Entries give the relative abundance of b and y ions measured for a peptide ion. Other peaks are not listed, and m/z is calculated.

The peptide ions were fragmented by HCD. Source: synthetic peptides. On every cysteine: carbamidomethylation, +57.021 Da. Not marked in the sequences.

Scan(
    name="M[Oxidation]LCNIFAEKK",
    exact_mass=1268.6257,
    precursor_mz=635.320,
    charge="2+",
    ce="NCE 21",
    msms=[(147.113, 280, "y1"), (261.127, 420, "b2"), (275.208, 670, "y2"), (404.250, 210, "y3"), (421.157, 220, "b3"), (475.287, 240, "y4"), (505.260, 190, "y8(2+)"), (535.200, 150, "b4"), (622.356, 490, "y5"), (648.284, 400, "b5"), (735.440, 120, "y6"), (795.353, 150, "b6"), (849.483, 370, "y7"), (866.390, 100, "b7"), (995.432, 340, "b8"), (1009.514, 1000, "y8"), (1122.598, 100, "y9"), (1123.527, 140, "b9")]
)

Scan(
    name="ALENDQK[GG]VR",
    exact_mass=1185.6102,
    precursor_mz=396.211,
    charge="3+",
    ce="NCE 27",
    msms=[(175.119, 650, "y1"), (185.128, 430, "b2"), (274.187, 1000, "y2"), (380.209, 110, "y5(2+)"), (428.214, 40, "b4"), (437.230, 160, "y6(2+)"), (516.325, 670, "y3"), (543.241, 60, "b5"), (558.294, 100, "y8(2+)"), (644.384, 320, "y4"), (759.411, 460, "y5"), (873.454, 310, "y6"), (1002.496, 60, "y7")]
)

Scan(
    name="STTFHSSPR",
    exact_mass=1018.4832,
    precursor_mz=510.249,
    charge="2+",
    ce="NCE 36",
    msms=[(175.119, 350, "y1"), (189.087, 160, "b2"), (272.172, 60, "y2"), (292.151, 630, "y5(2+)"), (359.204, 170, "y3"), (365.685, 150, "y6(2+)"), (416.209, 130, "y7(2+)"), (446.236, 860, "y4"), (583.295, 1000, "y5"), (730.363, 490, "y6"), (831.411, 290, "y7")]
)

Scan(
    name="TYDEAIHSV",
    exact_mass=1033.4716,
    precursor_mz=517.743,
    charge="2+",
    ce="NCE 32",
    msms=[(118.086, 60, "y1"), (205.118, 80, "y2"), (265.118, 230, "b2"), (342.177, 1000, "y3"), (380.145, 110, "b3"), (455.261, 120, "y4"), (467.219, 20, "y8(2+)"), (526.298, 150, "y5"), (580.225, 10, "b5"), (655.341, 200, "y6"), (770.368, 860, "y7"), (933.431, 100, "y8")]
)

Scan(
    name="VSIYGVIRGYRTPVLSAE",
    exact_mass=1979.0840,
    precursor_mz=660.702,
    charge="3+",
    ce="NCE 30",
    msms=[(148.060, 400, "y1"), (187.108, 300, "b2"), (219.098, 220, "y2"), (306.130, 40, "y3"), (419.214, 40, "y4"), (681.380, 40, "y12(2+)"), (716.383, 20, "y7"), (730.915, 50, "y13(2+)"), (731.912, 30, "b13(2+)"), (732.429, 50, "b7"), (759.425, 510, "y14(2+)"), (781.446, 130, "b14(2+)"), (837.988, 250, "b15(2+)"), (840.957, 1000, "y15(2+)"), (881.504, 340, "b16(2+)"), (897.499, 710, "y16(2+)"), (917.023, 240, "b17(2+)"), (941.015, 930, "y17(2+)")]
)

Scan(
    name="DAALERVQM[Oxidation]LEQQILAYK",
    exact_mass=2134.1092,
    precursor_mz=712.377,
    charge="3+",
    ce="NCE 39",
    msms=[(147.113, 620, "y1"), (187.071, 1000, "b2"), (258.108, 540, "b3"), (310.176, 550, "y2"), (371.193, 70, "b4"), (381.213, 410, "y3"), (494.297, 330, "y4"), (515.753, 110, "b9(2+)"), (607.381, 120, "y5"), (656.336, 70, "b6"), (735.440, 80, "y6"), (755.405, 70, "b7"), (863.499, 80, "y7"), (883.463, 190, "b8"), (939.511, 60, "y15(2+)"), (992.541, 80, "y8"), (1030.499, 100, "b9"), (1143.583, 40, "b10"), (1272.625, 40, "b11")]
)

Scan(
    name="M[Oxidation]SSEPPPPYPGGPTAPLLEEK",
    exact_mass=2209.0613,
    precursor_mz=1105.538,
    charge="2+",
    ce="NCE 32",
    msms=[(147.113, 50, "y1"), (235.075, 190, "b2"), (276.155, 100, "y2"), (322.107, 30, "b3"), (405.198, 70, "y3"), (451.149, 60, "b4"), (518.282, 80, "y4"), (548.202, 50, "b5"), (604.830, 50, "y12(2+)"), (631.366, 10, "y5"), (645.255, 50, "b6"), (686.361, 30, "y13(2+)"), (728.419, 300, "y6"), (734.888, 20, "y14(2+)"), (742.308, 20, "b7"), (783.414, 660, "y15(2+)"), (799.456, 40, "y7"), (831.940, 360, "y16(2+)"), (880.467, 1000, "y17(2+)"), (997.556, 50, "y9"), (1002.424, 40, "b9"), (1054.578, 40, "y10"), (1111.599, 30, "y11"), (1208.652, 360, "y12"), (1371.715, 30, "y13"), (1468.768, 130, "y14"), (1482.657, 10, "b15"), (1565.821, 280, "y15"), (1662.874, 160, "y16"), (1759.927, 90, "y17")]
)

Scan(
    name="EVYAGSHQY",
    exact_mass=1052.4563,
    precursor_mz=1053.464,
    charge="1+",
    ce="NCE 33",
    msms=[(229.118, 150, "b2"), (310.140, 240, "y2"), (392.182, 150, "b3"), (447.199, 1000, "y3"), (463.219, 80, "b4"), (520.240, 70, "b5"), (534.231, 300, "y4"), (591.252, 450, "y5"), (607.272, 130, "b6"), (662.289, 470, "y6"), (744.331, 520, "b7"), (825.353, 490, "y7"), (872.390, 660, "b8")]
)

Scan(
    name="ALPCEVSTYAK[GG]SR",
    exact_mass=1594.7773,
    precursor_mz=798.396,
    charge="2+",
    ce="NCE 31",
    msms=[(175.119, 20, "y1"), (185.128, 20, "b2"), (262.151, 40, "y2"), (504.289, 50, "y3"), (571.254, 10, "b5"), (575.326, 100, "y4"), (657.809, 80, "y10(2+)"), (670.323, 20, "b6"), (706.335, 1000, "y11(2+)"), (738.389, 110, "y5"), (762.877, 20, "y12(2+)"), (839.437, 140, "y6"), (926.469, 490, "y7"), (1025.537, 250, "y8"), (1154.580, 240, "y9"), (1314.611, 100, "y10"), (1411.663, 100, "y11")]
)